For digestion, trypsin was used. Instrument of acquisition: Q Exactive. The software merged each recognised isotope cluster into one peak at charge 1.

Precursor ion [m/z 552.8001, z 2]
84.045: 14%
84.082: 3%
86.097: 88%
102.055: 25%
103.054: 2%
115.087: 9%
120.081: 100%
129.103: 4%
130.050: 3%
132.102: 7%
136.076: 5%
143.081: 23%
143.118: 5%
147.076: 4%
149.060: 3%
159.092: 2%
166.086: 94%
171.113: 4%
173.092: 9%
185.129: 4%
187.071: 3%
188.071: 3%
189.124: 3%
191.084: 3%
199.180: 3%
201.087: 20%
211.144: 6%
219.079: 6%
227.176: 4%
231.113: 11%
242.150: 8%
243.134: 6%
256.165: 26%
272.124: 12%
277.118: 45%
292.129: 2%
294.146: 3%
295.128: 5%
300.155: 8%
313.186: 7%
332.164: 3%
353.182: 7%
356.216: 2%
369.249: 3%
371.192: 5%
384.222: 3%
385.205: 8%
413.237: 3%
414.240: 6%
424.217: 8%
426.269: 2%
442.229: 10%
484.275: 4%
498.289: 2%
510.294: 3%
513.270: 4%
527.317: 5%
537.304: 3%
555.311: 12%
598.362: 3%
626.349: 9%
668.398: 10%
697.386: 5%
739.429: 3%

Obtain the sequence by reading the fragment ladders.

The 2+ precursor ion, m/z 552.8001, has neutral mass 1103.586 Da.

b ladder as read from the N-terminus, with a proton (1.007) as the base:
b2 143.081: +142.074 = possibly A + A
b3 256.165: +113.084 = L/I
b4 369.249: +113.084 = L/I
b5 498.289: +129.040 = E
b6 555.311: +57.022 = G
b7 668.398: +113.087 = L/I
b8 739.429: +71.031 = A
Subtracting water and the last b ion from MH+: 347.15 = an unresolved gap

That gives [gap 142.074]LLEGLA[gap 347.15]; these steps do not settle the rest. Read L as L or I.

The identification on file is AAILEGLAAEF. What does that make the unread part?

- AA: calculated 142.074, observed 142.074
- AEF: calculated 347.148, observed 347.15
The whole peptide comes to 1103.586 Da, against 1103.586 measured.

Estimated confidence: very high, 99%
Peaks accounted for: 84.045 [E-H2O immonium], 86.097 [L/I immonium], 102.055 [E immonium], 115.087 [a2], 120.081 [F immonium], 143.081 [b2], 143.118 [GL-CO internal], 166.086 [y1], 171.113 [GL internal], 173.092 [AE-CO internal], 185.129 [AI internal], 187.071 [EG internal], 199.180 [IL-CO internal], 201.087 [AE internal], 227.176 [IL internal], 242.150 [GLA internal], 243.134 [LE internal], 256.165 [b3], 272.124 [AAE internal], 277.118 [y2-H2O], 295.128 [y2], 300.155 [LEG internal], 313.186 [GLAA internal], 356.216 [ILE internal], 369.249 [b4], 371.192 [EGLA internal], 385.205 [LAAE internal], 413.237 [ILEG internal], 498.289 [b5], 527.317 [a6], 537.304 [b6-H2O], 555.311 [b6], 668.398 [b7], 739.429 [b8]